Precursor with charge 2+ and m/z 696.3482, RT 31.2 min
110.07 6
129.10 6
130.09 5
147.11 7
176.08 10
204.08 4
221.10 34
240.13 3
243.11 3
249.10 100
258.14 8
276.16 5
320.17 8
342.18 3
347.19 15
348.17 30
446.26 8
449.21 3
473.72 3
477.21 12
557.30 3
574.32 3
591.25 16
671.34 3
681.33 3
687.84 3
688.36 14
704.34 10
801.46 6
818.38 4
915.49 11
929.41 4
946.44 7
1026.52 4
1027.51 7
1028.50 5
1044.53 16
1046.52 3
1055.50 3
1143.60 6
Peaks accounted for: [(110.07, "imm(H)"), (129.10, "y1-H2O"), (130.09, "y1-NH3"), (147.11, "y1"), (221.10, "a2"), (243.11, "int(NQ)"), (249.10, "b2"), (258.14, "y2-H2O"), (276.16, "y2"), (320.17, "a3"), (342.18, "int(NLN)"), (347.19, "y3"), (348.17, "b3"), (446.26, "y4"), (449.21, "a4"), (473.72, "b8²⁺"), (477.21, "b4"), (557.30, "y5-NH3"), (574.32, "y5"), (591.25, "b5"), (671.34, "y6-NH3"), (687.84, "precursor-NH3²⁺"), (688.36, "y6"), (704.34, "b6"), (818.38, "b7"), (915.49, "y8"), (929.41, "b8-NH3"), (946.44, "b8"), (1026.52, "y9-H2O"), (1044.53, "y9"), (1143.60, "y10")]
Suggested sequence: [-17.0265]-QHVENLNQVAEK (99%)
Modified residues: cyclisation to pyroglutamate on the N-terminus; Calculated monoisotopic mass: 1390.6841 Da; Precursor error: -1.6 ppm; Matched intensity: 89%; Bond coverage: 10 of 11; Protein match: Coiled-coil domain-containing protein 68 (CCDC68, Q9H2F9); Protein's organism: Homo sapiens; Order not shown by the fragments: Q1-H2

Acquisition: Sampled organism(s): Homo sapiens. Enzyme: trypsin. Spectra were acquired by HCD fragmentation.